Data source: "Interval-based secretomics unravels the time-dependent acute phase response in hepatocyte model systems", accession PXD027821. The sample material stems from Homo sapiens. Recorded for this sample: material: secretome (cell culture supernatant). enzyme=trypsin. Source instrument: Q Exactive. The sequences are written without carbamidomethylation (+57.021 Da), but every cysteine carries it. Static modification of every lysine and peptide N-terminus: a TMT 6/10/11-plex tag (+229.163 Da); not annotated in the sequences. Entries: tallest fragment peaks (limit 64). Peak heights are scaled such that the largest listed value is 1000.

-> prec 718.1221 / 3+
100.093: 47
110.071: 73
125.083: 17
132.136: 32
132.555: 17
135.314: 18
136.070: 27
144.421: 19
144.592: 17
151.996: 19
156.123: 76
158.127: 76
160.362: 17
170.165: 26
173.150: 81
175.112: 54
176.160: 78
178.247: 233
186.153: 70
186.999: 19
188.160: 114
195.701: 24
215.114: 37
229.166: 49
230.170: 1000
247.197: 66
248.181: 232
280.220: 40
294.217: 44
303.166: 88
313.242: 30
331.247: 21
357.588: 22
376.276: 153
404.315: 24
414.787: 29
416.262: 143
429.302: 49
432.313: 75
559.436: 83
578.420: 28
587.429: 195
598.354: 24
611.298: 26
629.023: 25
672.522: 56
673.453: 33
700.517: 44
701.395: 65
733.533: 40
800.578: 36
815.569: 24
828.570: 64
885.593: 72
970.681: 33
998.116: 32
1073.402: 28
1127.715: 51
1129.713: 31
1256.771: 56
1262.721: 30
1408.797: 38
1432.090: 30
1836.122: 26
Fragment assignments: {"y1 +K": 376.28, "y2 +K": 733.53, "b1 +K": 587.43, "b1^2": 294.22, "b2 +I": 700.52, "b3 +Q": 828.57, "b3^2": 414.79, "b4 +G": 885.59, "b6 +IE": 1127.72, "b7 +E": 1256.77, "a1": 559.44, "a2": 672.52, "a3": 800.58, "tag ion": 230.17}
Assignment: KIQGIEEYKK
Est. probability: 99%
Mods: only the fixed ones
Formula: C88[13C]16H174N18[15N]4O25
Theoretical neutral mass: 2151.3439 Da
Intensity explained: 43%
Protein: Cytoplasmic dynein 1 light intermediate chain 1 (DYNC1LI1, Q9Y6G9)
Precursor neutral mass: 2151.344 Da
Residues the ladder does not order: I5-E6